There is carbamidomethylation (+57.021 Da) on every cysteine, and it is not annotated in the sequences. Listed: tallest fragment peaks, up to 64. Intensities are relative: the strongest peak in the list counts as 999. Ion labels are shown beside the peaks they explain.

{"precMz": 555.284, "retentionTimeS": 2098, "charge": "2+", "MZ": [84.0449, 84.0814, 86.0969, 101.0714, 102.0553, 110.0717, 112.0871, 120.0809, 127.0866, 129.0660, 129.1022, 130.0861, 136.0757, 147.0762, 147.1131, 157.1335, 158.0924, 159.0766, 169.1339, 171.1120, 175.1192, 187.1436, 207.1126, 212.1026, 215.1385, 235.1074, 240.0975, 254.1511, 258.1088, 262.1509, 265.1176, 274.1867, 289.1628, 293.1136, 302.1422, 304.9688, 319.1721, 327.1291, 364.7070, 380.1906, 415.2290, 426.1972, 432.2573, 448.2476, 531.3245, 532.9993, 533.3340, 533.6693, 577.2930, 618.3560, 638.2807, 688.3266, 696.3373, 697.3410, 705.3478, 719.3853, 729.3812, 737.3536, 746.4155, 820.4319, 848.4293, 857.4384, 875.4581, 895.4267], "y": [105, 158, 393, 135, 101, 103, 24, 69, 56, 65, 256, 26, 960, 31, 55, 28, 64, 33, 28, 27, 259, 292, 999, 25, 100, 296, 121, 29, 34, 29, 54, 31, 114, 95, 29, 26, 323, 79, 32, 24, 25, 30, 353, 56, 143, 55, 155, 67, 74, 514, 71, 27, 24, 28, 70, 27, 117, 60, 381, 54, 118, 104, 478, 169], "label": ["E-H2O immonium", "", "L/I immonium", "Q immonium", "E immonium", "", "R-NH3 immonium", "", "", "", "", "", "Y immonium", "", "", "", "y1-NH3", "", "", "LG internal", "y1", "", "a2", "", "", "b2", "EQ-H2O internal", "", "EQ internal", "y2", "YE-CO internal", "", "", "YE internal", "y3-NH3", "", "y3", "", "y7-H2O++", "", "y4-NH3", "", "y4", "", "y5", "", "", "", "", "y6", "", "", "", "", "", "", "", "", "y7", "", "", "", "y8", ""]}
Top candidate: AYEQSVLGSR
How sure: confident, 99%
Alternatives: none found
PTMs: none; Molecular formula: C47H76N14O17; Calculated mass: 1108.5513 Da; Bond coverage: 8 of 9; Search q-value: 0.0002; Protein: V-type proton ATPase subunit G (DPMN_153134, A0A9D4FIW9); Residues: 57-66; Protein's organism: Dreissena polymorpha; Stretches of unproven order: A1-Y2
Looks chimeric with: LRANTYELQESSVR (3+), giving y2 274.1867, y5 577.2930, y6 705.3478, b6 719.3853, b7 848.4293

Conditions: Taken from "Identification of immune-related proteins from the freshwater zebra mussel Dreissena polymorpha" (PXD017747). Sampled organism(s): Dreissena polymorpha. The protease here was trypsin. Source instrument: Q Exactive HF.